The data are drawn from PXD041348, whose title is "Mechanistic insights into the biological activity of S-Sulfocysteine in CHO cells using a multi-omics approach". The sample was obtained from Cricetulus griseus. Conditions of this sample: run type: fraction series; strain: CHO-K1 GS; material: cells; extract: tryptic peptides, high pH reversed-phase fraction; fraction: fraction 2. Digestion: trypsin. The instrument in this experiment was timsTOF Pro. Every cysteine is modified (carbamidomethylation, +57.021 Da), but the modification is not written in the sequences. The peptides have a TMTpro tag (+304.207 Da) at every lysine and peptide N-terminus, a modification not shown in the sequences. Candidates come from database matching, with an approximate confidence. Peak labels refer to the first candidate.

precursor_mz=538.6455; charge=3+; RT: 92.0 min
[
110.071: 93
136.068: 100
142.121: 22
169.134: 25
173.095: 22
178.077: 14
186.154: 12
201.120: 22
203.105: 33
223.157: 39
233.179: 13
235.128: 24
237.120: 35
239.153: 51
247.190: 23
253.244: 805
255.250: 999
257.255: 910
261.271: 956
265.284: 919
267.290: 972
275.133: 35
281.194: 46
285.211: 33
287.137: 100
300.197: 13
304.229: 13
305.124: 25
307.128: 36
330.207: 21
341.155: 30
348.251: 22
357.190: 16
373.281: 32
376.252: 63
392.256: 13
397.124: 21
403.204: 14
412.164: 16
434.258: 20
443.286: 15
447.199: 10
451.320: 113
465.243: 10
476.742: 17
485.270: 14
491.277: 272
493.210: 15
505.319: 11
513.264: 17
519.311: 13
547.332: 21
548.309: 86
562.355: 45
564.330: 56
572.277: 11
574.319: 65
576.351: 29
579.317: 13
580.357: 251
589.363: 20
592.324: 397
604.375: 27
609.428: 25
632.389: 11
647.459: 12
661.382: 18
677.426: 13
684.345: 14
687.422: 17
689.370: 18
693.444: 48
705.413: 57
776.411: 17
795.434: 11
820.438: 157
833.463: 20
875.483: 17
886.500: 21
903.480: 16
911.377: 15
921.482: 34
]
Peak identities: y1 +K at 451.320; y2 +E at 580.357; y3 +I at 693.444; b1 +A at 376.252; b2 +D at 491.277; b3 +T at 592.324; b4 +I at 705.413; b5 +D at 820.438; b6 +T at 921.482; y2-H2O at 562.355; b3-H2O at 574.319; b6-H2O at 903.480; a1 at 348.251; a3 at 564.330
Putative peptide: ADTIDTIEK (confidence 99%)
Modified residues: only the fixed ones
Monoisotopic mass: 1612.9169 Da
Precursor error: -1.4 ppm
Share of listed intensity explained: 18%
Bonds covered: 8 of 8
Precursor neutral mass: 1612.915 Da
Order not shown by the fragments: none